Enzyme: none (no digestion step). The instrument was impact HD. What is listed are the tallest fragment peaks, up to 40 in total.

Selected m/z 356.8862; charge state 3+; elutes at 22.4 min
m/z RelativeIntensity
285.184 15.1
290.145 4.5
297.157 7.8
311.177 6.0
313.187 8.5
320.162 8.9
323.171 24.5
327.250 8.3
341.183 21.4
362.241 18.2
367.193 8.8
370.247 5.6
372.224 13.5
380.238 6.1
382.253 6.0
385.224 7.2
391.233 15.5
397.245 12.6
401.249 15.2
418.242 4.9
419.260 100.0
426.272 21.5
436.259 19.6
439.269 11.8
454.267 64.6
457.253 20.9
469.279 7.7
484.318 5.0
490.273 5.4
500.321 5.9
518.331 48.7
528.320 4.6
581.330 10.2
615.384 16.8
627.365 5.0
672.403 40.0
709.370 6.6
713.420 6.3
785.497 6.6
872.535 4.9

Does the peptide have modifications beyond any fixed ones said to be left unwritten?
No, there is none to report.

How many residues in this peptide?
Length: 11 residues.

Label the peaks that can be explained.
362.241: y3 +KSK, 419.260: y4 +G, 518.331: y5 +V, 615.384: y6 +P, 672.403: y7 +G, 785.497: y8 +I, 397.245: b4, 454.267: b5 +G, 401.249: y4-H2O, 500.321: y5-H2O, 436.259: b5-H2O, 426.272: a5, 372.224: int(VGKS), 469.279: int(PVGKS)

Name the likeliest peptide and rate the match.
PVSIGPVGKSK [high, 99%]

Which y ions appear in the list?
y3, y4, y5, y6, y7 and y8.